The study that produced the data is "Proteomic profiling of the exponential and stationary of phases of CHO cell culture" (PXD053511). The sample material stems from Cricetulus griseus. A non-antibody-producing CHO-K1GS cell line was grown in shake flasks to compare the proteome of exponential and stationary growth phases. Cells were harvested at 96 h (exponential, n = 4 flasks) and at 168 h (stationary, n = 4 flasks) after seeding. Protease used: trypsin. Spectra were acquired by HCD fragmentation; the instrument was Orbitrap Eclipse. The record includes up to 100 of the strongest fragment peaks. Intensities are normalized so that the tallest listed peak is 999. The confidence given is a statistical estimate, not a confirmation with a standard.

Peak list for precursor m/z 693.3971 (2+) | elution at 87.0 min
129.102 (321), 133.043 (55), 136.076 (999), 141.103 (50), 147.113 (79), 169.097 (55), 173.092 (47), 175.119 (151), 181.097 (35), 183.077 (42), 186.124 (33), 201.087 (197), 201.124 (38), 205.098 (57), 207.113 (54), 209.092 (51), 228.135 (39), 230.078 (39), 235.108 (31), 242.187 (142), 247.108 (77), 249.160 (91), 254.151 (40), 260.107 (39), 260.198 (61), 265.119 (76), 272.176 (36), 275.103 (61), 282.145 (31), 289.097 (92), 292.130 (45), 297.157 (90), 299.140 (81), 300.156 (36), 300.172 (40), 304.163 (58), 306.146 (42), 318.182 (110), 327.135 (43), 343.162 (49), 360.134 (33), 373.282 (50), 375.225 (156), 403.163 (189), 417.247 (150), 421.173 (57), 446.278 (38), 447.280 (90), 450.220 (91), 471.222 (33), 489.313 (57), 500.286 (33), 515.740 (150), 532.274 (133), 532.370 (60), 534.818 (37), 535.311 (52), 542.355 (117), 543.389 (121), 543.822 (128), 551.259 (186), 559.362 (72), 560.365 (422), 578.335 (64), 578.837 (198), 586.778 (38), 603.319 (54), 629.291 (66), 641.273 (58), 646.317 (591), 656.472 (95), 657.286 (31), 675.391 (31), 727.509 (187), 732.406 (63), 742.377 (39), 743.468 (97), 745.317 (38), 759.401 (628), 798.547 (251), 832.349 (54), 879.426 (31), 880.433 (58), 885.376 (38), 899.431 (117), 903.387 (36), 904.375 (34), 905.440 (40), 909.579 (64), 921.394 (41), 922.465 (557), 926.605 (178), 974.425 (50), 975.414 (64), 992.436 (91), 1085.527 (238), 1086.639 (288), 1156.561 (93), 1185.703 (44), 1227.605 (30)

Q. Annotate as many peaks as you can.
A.
| m/z | ion |
|---|---|
| 147.113 | y1 +K |
| 260.198 | y2 +L |
| 373.282 | y3 +I |
| 543.389 | y5 +GL |
| 656.472 | y6 +L |
| 727.509 | y7 +A |
| 798.547 | y8 +A |
| 926.605 | y9 +Q |
| 1086.639 | y10 +C[+57.0215] |
| 543.822 | y10++ |
| 1185.703 | y11 +V |
| 201.087 | b2 +EA |
| 300.156 | b3 +V |
| 129.102 | y1-H2O |
| 242.187 | y2-H2O |
| 909.579 | y9-NH3 |
| 535.311 | y10-NH3++ |
| 183.077 | b2-H2O |
| 282.145 | b3-H2O |
| 641.273 | b6-H2O |
| 173.092 | a2 |
| 133.043 | imm C(cam) |

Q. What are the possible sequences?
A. {"EAVC[+57.0215]QAALGLILK": "firm"}
Probable second peptide in the scan: EYQLNDSAAYYLNDLER [z=3] - y1 175.119, y2 304.163, y3 417.247, b3 421.173, y4 532.274, y5 646.317, y6 759.401, b8 921.394, y7 922.465, b9 992.436, y8 1085.527, y9 1156.561, y10 1227.605